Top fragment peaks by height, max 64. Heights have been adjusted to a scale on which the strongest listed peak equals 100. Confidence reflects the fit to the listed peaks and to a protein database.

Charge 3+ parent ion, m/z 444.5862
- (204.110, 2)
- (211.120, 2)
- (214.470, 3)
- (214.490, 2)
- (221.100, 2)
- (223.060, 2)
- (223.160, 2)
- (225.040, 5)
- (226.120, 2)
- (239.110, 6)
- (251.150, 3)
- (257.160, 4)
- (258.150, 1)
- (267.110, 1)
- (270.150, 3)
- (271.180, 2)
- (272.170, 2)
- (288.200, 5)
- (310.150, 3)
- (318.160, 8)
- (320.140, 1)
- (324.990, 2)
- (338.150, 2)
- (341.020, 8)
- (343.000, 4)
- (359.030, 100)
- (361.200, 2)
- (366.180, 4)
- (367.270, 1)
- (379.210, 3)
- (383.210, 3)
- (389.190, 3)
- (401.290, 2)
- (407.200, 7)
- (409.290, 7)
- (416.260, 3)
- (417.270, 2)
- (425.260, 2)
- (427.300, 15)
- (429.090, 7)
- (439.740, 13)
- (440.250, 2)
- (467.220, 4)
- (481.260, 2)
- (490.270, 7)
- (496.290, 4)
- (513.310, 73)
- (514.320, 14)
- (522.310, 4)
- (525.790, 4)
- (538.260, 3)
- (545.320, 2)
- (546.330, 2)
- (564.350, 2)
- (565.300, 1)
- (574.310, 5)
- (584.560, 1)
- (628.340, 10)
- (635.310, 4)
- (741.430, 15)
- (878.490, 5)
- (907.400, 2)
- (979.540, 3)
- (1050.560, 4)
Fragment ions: y4^2+ = 257.160, y2-NH3 = 271.180, y2 = 288.200, int. ATH = 310.150, y10^3+ = 383.210, int. PATH = 407.200, y3 = 416.260, y7^2+ = 439.740, int. THLD = 467.220, y8-H2O^2+ = 481.260, y8^2+ = 490.270, y4-NH3 = 496.290, y4 = 513.310, y9^2+ = 525.790, y10-H2O^2+ = 565.300, y10^2+ = 574.310, y5 = 628.340, int. PATHLD = 635.310, y6 = 741.430, y7 = 878.490, y8 = 979.540, y9 = 1050.560
Possible sequences:
1. IAPATHLDPQLR: near certain
Elemental formula: C59H98N18O17
Theoretical neutral mass: 1330.7357 Da
Share of listed intensity explained: 42%
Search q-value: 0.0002
Protein match: Pyruvate carboxylase, mitochondrial (Pc, P52873)
Location: 277-288
Precursor neutral mass: 1330.737 Da
Residues whose order the peaks leave open: I1-A2, L11-R12

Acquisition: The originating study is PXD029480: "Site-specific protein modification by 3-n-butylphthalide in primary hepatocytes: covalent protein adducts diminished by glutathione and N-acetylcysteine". Species: Rattus norvegicus. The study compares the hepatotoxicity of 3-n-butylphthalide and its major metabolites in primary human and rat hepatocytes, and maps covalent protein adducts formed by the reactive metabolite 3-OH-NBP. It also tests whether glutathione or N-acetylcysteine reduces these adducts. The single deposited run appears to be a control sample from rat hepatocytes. Protease: trypsin. MS instrument: Q Exactive HF-X.